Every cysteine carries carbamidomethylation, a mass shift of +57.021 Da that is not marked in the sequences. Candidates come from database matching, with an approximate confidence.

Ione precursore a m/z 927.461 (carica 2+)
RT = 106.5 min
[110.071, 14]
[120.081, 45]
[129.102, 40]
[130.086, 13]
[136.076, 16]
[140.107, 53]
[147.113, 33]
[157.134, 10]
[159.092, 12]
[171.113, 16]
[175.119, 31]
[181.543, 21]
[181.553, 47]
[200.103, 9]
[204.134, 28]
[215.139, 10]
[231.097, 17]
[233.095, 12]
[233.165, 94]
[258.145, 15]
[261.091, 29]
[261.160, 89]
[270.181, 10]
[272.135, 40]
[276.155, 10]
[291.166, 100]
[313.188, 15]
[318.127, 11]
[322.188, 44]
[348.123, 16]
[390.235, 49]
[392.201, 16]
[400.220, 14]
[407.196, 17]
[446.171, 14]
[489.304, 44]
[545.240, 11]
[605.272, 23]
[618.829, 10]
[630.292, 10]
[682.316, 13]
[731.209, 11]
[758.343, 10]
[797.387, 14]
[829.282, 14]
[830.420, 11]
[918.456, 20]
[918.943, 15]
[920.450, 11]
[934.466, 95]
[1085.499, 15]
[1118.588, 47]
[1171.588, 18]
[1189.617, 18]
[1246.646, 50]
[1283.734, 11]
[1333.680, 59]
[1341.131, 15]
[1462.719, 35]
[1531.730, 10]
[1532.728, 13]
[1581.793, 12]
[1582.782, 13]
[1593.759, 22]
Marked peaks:
* 120.08 = immonium F
* 129.10 = y(1)-H2O
* 130.09 = y(1)-NH3
* 147.11 = y(1)
* 204.13 = y(2)
* 233.10 = ME-CO internal
* 233.17 = a(2)
* 261.09 = ME internal
* 261.16 = b(2)
* 291.17 = y(3)
* 313.19 = GAK[Propionyl] internal
* 348.12 = MES internal
* 390.24 = y(4)
* 392.20 = b(3)
* 400.22 = SGAK[Propionyl] internal
* 446.17 = GCEV internal
* 489.30 = y(5)
* 797.39 = y(15)^2
* 918.46 = precursor-H2O^2
* 918.94 = precursor-NH3^2
* 920.45 = b(8)
* 934.47 = y(9)
* 1118.59 = y(10)
* 1189.62 = y(11)
* 1246.65 = y(12)
* 1333.68 = y(13)
* 1462.72 = y(14)
* 1593.76 = y(15)
Assignment: FIMESGAK[Propionyl]GCEVVVSGK
Confidence: 90%
Modified residues: propionylation on K8 | Molecular formula: C80H132N20O26S2 | Theoretical neutral mass: 1852.9063 Da | Bond coverage: 12 of 16 | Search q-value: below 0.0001 | Residues the ladder does not order: F1-I2, G9-V12

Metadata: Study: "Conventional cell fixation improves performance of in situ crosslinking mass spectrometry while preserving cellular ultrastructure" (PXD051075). Species in the dataset: Escherichia coli and Homo sapiens. Sample details: strain: A549; material: cells; treatment: no fixation; dose: 1 mM labeling reagent; time: 30 min labeling; medium: Ham's F-12K with 10% FBS. Proteins were proteolysed with trypsin. Tandem mass spectra were obtained on Orbitrap Eclipse by means of HCD fragmentation.